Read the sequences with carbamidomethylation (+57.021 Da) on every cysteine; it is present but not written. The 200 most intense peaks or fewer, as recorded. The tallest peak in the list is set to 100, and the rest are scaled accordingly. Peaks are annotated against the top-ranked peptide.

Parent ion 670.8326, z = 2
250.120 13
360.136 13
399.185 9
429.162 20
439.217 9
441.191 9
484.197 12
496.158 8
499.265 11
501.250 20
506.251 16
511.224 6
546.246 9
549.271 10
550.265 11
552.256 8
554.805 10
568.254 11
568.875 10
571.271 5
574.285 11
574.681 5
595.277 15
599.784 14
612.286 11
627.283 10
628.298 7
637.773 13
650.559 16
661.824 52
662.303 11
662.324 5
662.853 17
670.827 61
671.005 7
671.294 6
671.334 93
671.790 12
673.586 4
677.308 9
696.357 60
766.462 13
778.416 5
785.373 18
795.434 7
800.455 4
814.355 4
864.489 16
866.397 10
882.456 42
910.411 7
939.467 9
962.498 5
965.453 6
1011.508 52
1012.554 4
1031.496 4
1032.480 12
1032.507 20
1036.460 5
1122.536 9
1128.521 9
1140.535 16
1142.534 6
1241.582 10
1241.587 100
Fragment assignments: 439.217 y3, 441.191 b4-18, 506.251 y8^2, 546.246 b5, 568.254 y4, 612.286 y10-18^2, 661.824 prec-18^2, 662.324 prec-18^2+i, 670.827 prec^2, 671.334 prec^2+i, 696.357 y5, 795.434 y6, 882.456 y7, 1011.508 y8, 1031.496 b9, 1122.536 y9-18, 1140.535 y9, 1241.587 y10
Top hit: VTEESVKEEYK (99%)
PTMs: none
Calculated mass: 1339.6507 Da
Error: -0.1 ppm
Stretches of unproven order: Y10-K11

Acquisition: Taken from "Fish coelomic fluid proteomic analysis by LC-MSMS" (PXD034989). Proteins were cut into peptides with trypsin. The instrument used was timsTOF Pro.